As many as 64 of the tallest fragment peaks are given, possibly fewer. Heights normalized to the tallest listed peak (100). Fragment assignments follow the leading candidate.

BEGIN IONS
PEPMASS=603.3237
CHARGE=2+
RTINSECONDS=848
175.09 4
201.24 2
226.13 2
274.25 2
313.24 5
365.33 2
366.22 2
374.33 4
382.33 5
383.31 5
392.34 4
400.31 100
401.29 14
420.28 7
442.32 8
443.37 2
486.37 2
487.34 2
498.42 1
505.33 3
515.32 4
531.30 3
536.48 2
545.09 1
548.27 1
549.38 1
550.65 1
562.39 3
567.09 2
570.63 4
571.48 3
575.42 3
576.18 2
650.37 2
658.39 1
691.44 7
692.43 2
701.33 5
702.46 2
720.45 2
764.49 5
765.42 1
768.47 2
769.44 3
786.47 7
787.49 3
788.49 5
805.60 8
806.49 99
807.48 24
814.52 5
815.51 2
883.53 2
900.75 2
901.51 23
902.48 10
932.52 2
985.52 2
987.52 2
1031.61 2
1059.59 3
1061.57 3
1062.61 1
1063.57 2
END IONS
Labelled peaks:
175.09,y1
400.31,y3
515.32,y4
701.33,y6
814.52,y7
392.34,b1
505.33,b2
562.39,b3
691.44,b4
806.49,b5
1031.61,b7
382.33,y3-H2O
487.34,b2-H2O
788.49,b5-H2O
401.29,y3 isotope
692.43,b4 isotope
702.46,y6 isotope
807.48,b5 isotope
815.51,y7 isotope
Best hit: [+304.2054]-SLGEDPQR, 99%
Mods: an iTRAQ 8-plex tag on the N-terminus
Monoisotopic mass: 1204.6355 Da
Error: -2.2 ppm
Explained intensity: 65%
Cleavages seen: 6 of 7
Protein: GTP cyclohydrolase 1 (Gch1, P22288)
Residues: 72-79
Neutral mass: 1204.633 Da
Residues the ladder does not order: P6-Q7

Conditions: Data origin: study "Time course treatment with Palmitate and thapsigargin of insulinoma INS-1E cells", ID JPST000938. Sampled organism(s): Rattus rattus. Experimental condition: material: INS-1E insulinoma cells; strain: INS-1E. Digestion: trypsin. The mass spectrometer used was LTQ Orbitrap Velos, with CID as the fragmentation method. The fragment scans are low resolution (about ±0.5 m/z).